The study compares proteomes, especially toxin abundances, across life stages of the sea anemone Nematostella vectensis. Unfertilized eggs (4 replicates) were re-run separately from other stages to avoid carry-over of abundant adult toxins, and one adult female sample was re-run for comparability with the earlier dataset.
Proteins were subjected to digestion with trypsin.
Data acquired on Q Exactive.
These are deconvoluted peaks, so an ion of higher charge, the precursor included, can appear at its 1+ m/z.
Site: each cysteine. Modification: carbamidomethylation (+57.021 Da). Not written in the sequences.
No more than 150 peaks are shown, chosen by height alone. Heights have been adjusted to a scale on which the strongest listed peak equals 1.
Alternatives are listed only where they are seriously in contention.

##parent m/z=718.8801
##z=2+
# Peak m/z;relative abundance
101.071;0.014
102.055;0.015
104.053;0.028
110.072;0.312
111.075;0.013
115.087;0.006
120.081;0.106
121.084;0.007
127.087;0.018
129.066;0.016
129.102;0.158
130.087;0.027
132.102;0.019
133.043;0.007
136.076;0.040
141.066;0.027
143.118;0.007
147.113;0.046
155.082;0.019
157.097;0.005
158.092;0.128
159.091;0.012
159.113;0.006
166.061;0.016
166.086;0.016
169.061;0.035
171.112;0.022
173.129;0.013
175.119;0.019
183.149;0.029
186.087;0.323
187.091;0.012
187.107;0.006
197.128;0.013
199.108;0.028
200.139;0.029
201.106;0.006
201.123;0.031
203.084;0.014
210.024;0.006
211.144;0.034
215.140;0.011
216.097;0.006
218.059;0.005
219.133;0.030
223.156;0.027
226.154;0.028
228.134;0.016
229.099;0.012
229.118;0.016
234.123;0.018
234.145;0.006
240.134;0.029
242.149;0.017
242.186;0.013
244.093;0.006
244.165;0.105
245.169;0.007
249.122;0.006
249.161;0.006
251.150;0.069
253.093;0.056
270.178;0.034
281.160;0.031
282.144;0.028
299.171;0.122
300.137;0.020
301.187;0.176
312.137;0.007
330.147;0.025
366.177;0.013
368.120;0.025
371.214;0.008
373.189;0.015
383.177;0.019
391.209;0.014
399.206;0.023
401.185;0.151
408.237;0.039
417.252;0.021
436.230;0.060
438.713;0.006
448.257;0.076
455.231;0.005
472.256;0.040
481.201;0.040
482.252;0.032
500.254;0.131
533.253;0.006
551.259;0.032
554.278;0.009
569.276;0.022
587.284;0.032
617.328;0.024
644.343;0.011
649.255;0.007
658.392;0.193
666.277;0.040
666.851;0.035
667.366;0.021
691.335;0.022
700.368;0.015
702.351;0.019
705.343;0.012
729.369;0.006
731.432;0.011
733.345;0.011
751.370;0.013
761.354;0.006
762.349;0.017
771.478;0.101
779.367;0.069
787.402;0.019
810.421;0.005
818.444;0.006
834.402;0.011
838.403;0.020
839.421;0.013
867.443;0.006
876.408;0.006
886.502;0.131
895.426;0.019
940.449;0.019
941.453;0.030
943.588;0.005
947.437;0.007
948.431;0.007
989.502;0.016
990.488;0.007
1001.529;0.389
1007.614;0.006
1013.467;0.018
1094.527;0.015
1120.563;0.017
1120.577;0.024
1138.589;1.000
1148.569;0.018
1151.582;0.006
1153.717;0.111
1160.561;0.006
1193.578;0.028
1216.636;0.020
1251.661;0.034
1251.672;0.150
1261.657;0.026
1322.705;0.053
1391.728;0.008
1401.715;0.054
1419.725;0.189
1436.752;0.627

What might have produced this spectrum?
{"NALHDDLPLFGPK": "99%"}

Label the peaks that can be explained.
110.072 → H immonium
111.075 → H immonium iso1
120.081 → F immonium
121.084 → F immonium iso1
127.087 → internal GP-CO
129.102 → y(1)-H2O
130.087 → y(1)-NH3
147.113 → y(1)
155.082 → internal GP
158.092 → a(2)
169.061 → b(2)-NH3
183.149 → internal LP-CO
186.087 → b(2)
187.091 → b(2) iso1
201.123 → internal DL-CO
211.144 → internal LP
223.156 → internal LH-CO
226.154 → y(2)-H2O
229.118 → internal DL
244.165 → y(2)
245.169 → y(2) iso1
251.150 → internal LH
253.093 → internal HD
281.160 → b(3)-H2O
282.144 → b(3)-NH3
299.171 → b(3)
301.187 → y(3)
366.177 → internal LHD
368.120 → internal HDD
408.237 → a(4)
436.230 → b(4)
438.713 → b(8)^2
448.257 → y(4)
481.201 → internal LHDD
551.259 → b(5)
649.255 → b(6)-NH3
658.392 → y(6)
666.277 → b(6)
751.370 → a(7)
761.354 → b(7)-H2O
762.349 → b(7)-NH3
771.478 → y(7)
779.367 → b(7)
886.502 → y(8)
989.502 → b(9)
1001.529 → y(9)
1120.577 → y(10)-H2O
1138.589 → y(10)
1251.672 → y(11)
1322.705 → y(12)
1436.752 → precursor

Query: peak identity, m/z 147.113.
The ion y(1) accounts for m/z 147.113: the last residue (K), charge 1+.

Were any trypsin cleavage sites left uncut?
No missed sites.